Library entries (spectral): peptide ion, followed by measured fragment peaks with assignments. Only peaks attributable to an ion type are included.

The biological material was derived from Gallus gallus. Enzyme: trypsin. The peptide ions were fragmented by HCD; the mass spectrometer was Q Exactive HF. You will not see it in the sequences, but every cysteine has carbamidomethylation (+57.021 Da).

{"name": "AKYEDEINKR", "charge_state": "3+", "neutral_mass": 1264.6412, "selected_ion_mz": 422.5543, "mzs": [136.076, 175.119, 183.112, 200.139, 217.081, 245.077, 265.118, 293.113, 303.213, 400.230, 408.140, 417.257, 530.338, 607.272, 659.376, 757.388, 774.411, 903.452], "intensities": [100, 25, 8, 13, 3, 4, 28, 9, 8, 6, 6, 27, 14, 4, 7, 3, 27, 13], "ann": ["imm(Y)", "y1", "b2-NH3", "b2", "internal ED-CO", "internal ED", "internal YE-CO", "internal YE", "y2", "y3-NH3", "internal YED", "y3", "y4", "b5", "y5", "y6-NH3", "y6", "y7"]}
Probability: 98%

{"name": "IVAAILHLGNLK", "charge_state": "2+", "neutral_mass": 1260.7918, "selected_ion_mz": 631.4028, "mzs": [129.102, 130.086, 147.113, 185.165, 213.160, 284.198, 355.237, 431.263, 544.347, 681.405, 794.492, 907.580, 978.615, 1049.648], "intensities": [100, 29, 46, 77, 38, 23, 13, 13, 16, 27, 24, 12, 13, 39], "ann": ["y1-H2O", "y1-NH3", "y1", "a2", "b2", "b3", "b4", "y4", "y5", "y6", "y7", "y8", "y9", "y10"]}
Probability: 99%

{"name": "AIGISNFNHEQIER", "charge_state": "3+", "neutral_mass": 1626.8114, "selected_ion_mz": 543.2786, "mzs": [120.081, 143.118, 157.133, 171.113, 175.119, 185.129, 202.082, 242.150, 304.163, 417.248, 545.305, 628.789, 637.300, 674.347, 722.354, 811.406, 925.450, 1072.517, 1273.591], "intensities": [19, 34, 100, 13, 20, 20, 10, 11, 6, 5, 11, 5, 13, 17, 12, 29, 19, 9, 9], "ann": ["imm(F)", "internal IG-CO", "a2", "internal IG", "y1", "b2", "internal SN", "b3", "y2", "y3", "y4", "y10-NH3^2", "y10^2", "y5", "y12^2", "y6", "y7", "y8", "y10"]}
Probability: 99%

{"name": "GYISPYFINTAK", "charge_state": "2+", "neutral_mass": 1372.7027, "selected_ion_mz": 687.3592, "mzs": [120.081, 129.102, 130.086, 136.076, 147.113, 157.097, 185.092, 193.097, 201.124, 218.150, 221.092, 233.129, 261.124, 319.198, 334.177, 348.154, 408.192, 421.209, 433.242, 495.223, 521.277, 546.326, 693.394, 856.457, 953.510, 1040.542, 1153.628], "intensities": [20, 23, 9, 71, 18, 11, 8, 100, 38, 8, 56, 21, 22, 9, 20, 9, 24, 11, 29, 11, 7, 23, 38, 26, 64, 43, 6], "ann": ["imm(F)", "y1-H2O", "y1-NH3", "imm(Y)", "y1", "internal SP-CO", "internal SP", "a2", "y2-NH3", "y2", "b2", "internal PY-CO", "internal PY", "y3", "b3", "internal SPY", "internal PYF", "b4", "y4", "internal SPYF", "internal PYFI", "y5", "y6", "y7", "y8", "y9", "y10"]}
Probability: 99%

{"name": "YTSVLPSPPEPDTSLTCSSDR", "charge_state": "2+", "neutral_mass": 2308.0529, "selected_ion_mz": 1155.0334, "mzs": [136.076, 159.113, 167.081, 175.119, 185.092, 187.108, 237.123, 265.118, 270.145, 288.156, 300.192, 324.156, 334.140, 352.151, 401.240, 423.224, 433.209, 451.219, 508.240, 536.310, 546.293, 564.304, 725.288, 781.344, 1026.452, 1238.532, 1464.629, 1561.682, 1648.721, 1727.768, 1728.749, 1745.776, 1858.854], "intensities": [18, 7, 6, 11, 7, 7, 6, 15, 13, 11, 6, 15, 40, 10, 11, 14, 40, 13, 6, 10, 10, 7, 7, 70, 24, 42, 21, 46, 11, 6, 7, 100, 6], "ann": ["imm(Y)", "internal SV-CO", "internal PS-H2O", "y1", "internal PS", "internal SV", "a2", "b2", "internal TSV-H2O", "internal TSV", "internal SVL", "a3", "b3-H2O", "b3", "internal TSVL", "a4", "b4-H2O", "b4", "internal PSPPE", "a5", "b5-H2O", "b5", "y6", "y14^2", "y9", "y11", "y13", "y14", "y15", "y16-H2O", "y16-NH3", "y16", "y17"]}
Probability: 99%